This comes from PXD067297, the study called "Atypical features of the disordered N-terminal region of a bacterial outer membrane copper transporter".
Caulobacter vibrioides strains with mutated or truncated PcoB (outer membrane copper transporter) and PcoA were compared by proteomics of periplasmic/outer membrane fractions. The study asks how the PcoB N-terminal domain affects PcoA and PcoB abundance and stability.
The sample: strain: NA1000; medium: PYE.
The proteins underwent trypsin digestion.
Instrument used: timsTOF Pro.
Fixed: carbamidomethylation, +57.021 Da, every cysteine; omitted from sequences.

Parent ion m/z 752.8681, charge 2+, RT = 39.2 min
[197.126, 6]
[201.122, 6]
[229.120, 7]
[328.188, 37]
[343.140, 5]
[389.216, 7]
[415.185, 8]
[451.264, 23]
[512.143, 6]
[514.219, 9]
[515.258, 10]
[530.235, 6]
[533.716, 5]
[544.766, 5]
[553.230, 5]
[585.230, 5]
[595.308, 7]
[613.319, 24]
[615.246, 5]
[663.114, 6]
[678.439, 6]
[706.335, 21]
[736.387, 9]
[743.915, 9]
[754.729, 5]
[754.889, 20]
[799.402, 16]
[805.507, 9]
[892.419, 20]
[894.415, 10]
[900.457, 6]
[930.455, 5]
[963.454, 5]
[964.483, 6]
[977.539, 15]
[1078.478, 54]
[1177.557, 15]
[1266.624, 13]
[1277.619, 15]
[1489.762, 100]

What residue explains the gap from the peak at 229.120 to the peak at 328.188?
A difference of 99.068 is observed; it matches valine (V), residue mass 99.068.

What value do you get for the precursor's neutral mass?
Computed: 1503.722 Da. Method: (m/z − 1.00728) × 2.

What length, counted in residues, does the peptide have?
14 residues in total.

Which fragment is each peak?
y4: 389.22
y7 +TES: 706.34
y8 +W: 892.42
y9 +A: 963.45
y10 +D: 1078.48
y11 +V: 1177.56
b2 +DL: 229.12
b3 +V: 328.19
b6 +VDA: 613.32
b7 +W: 799.40
b8 +T: 900.46
b6-H2O: 595.31
a2: 201.12

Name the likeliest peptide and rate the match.
- DLVVDAWTESANGK | confident